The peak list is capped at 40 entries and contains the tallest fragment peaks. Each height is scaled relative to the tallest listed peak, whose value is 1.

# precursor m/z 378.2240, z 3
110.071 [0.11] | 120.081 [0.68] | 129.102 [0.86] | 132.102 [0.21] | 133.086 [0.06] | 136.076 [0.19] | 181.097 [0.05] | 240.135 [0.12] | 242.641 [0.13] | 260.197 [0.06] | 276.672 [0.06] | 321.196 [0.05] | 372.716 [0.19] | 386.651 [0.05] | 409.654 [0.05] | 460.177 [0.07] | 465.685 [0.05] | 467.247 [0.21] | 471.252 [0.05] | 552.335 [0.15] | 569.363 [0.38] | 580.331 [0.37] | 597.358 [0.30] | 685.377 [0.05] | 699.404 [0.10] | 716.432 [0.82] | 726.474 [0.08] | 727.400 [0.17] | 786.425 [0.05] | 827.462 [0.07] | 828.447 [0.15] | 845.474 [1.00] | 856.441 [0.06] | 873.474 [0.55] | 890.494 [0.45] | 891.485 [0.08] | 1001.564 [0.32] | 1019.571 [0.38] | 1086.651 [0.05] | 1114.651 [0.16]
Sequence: RRNGLFEKL 99%
Molecular formula: C50H85N17O13; Precursor mass error: -1.0 ppm; Matched intensity: 51%; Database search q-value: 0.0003; Source protein: WD repeat- and FYVE domain-containing protein 4 (WDFY4, Q6ZS81); Position in protein: 703-711; Observed mass: 1131.650 Da
Fragment matches: 120.081 (imm(F)), 132.102 (y(1)), 242.641 (b(4)²⁺), 260.197 (y(2)), 372.716 (b(6)²⁺), 467.247 (b(4)-NH3), 569.363 (a(5)), 580.331 (b(5)-NH3), 597.358 (b(5)), 727.400 (b(6)-NH3), 845.474 (a(7)), 856.441 (b(7)-NH3), 873.474 (b(7)), 1001.564 (b(8))

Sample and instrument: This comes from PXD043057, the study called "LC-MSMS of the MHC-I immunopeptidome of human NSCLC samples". Species sampled: Homo sapiens. Recorded for this sample: material: lung tumor tissue; clinical group: non-small cell lung carcinoma; extract: MHC class I immunoprecipitation (W6/32), eluted peptides. Protease: none. Instrument used: orbitrap.